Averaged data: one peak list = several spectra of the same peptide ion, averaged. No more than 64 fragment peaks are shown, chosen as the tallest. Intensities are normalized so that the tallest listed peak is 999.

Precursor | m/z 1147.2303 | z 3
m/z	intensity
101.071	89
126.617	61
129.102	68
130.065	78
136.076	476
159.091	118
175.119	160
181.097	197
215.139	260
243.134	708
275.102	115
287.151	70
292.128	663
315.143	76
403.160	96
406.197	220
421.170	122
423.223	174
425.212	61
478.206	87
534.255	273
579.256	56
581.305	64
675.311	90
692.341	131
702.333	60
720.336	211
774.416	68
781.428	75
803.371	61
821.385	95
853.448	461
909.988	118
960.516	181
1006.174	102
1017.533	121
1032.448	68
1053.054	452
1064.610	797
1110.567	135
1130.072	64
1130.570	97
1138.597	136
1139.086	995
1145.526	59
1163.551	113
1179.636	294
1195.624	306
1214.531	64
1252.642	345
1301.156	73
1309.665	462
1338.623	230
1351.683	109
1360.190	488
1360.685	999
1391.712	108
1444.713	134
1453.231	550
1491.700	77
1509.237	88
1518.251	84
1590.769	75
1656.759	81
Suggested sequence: LEYQWTN(deam)NIGDANTIGTRPDN(deam)GLLSLGVSYR
Confidence in the match: 90%
Alternatives: LEYQWTNN(deam)IGDANTIGTRPDN(deam)GLLSLGVSYR (10%)
The peaks do not settle the modification site.
Modifications: deamidation on N7 and deamidation on N21
Formula: C150H231N41O52
Monoisotopic mass: 3438.6692 Da
Explained intensity: 77%
Bond coverage: 22 of 30
Order not shown by the fragments: L1-E2, G16-T17, P19-D20, G22-L24, S25-L26, G27-V28, S29-Y30
Assigned peaks (top candidate):
1360.69 y26(2+)
1139.09 y22(2+)
1064.61 y10
243.13 b2
292.13 YQ internal
136.08 imm(Y)
853.45 y16(2+)
1053.05 y20(2+)
1252.64 y24(2+)
1195.62 y23(2+)
1179.64 y11
534.26 b4
215.14 a2
406.20 b3
720.34 b5
960.52 y18(2+)
175.12 y1
1110.57 y21(2+)
1444.71 y27-H2O(2+)
692.34 a5
421.17 EYQ internal
1017.53 y19(2+)
909.99 y17(2+)
159.09 imm(W)
1163.55 b9
1351.68 y26-H2O(2+)
1391.71 y13
1130.57 y22-NH3(2+)
403.16 WTN(deam) internal
821.39 b6
101.07 imm(Q)
1509.24 y28-NH3(2+)
478.21 YQW internal
315.14 QW internal
1590.77 y29-NH3(2+)
781.43 y7
1301.16 y25-H2O(2+)
287.15 QW-CO internal
774.42 y14(2+)
1032.45 b8-H2O
1130.07 y22-H2O(2+)
581.31 y5
425.21 y3
803.37 b6-H2O
702.33 b5-H2O
1145.53 b9-H2O
579.26 YQWT internal

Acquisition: The analysed material came from Escherichia coli. The method of fragmentation was HCD.